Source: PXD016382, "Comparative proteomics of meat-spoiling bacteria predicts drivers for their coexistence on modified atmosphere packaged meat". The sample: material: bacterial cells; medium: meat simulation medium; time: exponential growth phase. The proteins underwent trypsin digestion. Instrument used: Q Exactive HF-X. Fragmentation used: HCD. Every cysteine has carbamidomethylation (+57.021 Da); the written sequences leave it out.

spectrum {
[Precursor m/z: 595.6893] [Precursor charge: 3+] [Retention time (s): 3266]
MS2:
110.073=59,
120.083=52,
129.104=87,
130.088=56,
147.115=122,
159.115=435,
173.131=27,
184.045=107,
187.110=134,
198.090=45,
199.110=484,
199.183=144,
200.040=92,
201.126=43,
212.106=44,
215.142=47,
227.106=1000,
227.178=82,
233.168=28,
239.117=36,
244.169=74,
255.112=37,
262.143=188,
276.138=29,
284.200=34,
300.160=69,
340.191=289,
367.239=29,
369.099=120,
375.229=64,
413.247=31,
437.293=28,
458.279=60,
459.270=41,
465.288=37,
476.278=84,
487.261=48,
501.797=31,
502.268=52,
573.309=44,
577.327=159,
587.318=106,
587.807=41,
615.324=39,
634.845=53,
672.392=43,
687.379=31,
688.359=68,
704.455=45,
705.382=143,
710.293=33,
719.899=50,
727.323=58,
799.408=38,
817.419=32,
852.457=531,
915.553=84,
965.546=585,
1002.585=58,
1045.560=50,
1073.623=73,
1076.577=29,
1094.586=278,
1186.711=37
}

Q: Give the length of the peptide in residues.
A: Number of residues: 17.

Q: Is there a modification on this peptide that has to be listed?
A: No.

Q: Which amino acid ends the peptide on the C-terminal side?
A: Lysine, written K.

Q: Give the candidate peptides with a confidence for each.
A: SVEGIILASPNPIHLPK, 99%

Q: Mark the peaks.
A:
ion	m/z
y_1	147.12
y_2	244.17
y_6	704.46
y_8	915.55
y_8²⁺	458.28
y_9	1002.59
y_9²⁺	501.80
y_10	1073.62
y_11	1186.71
b_2	187.11
y_1-H2O	129.10
y_1-NH3	130.09
a_2	159.12
imm. H	110.07

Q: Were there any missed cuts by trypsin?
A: No missed cleavages.

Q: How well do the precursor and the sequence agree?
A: Theoretical m/z 595.6805; mass error +14.8 ppm.